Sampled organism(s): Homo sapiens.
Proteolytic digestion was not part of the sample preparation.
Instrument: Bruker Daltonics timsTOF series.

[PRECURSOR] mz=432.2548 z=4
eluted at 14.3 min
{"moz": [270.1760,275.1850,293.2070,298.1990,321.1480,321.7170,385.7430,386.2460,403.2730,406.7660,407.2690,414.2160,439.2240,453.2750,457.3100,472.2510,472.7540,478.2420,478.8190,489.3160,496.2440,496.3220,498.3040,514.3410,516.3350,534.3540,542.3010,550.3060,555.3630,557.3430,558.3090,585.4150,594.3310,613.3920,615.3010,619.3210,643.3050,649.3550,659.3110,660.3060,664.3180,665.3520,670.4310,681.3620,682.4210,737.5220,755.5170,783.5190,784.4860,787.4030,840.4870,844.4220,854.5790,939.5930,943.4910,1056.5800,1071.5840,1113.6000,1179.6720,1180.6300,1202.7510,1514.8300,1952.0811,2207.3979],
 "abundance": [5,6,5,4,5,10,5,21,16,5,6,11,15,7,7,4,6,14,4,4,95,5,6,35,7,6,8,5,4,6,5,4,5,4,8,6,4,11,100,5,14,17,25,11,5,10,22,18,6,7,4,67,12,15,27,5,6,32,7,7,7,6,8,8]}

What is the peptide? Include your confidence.
RTKKVGIVGKYGTRY
Estimated confidence: secure

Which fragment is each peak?
y3 439.2240
y4 496.2440
y5 659.3110
y6 787.4030
y7 844.4220
y8 943.4910
y8++ 472.2510
y9 1056.5800
y10 1113.6000
b3 386.2460
b4 514.3410
b6 670.4310
b7 783.5190
b9 939.5930
b10++ 534.3540
y2-NH3 321.1480
y4-H2O 478.2420
b4-H2O 496.3220
b5-H2O++ 298.1990
a7 755.5170
int(VGI) 270.1760
int(TKKV) 457.3100
y5 isotope 660.3060

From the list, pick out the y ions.
y3, y4, y5, y6, y7, y8, y9 and y10.

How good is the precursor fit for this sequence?
That is an error of -8.6 ppm, since the calculated m/z is 432.2585.

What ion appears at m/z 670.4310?
m/z 670.4310 is due to b6, that is, the first 6 residues (RTKKVG), charge 1+.

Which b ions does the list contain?
b3, b4, b6, b7, b9 and b10.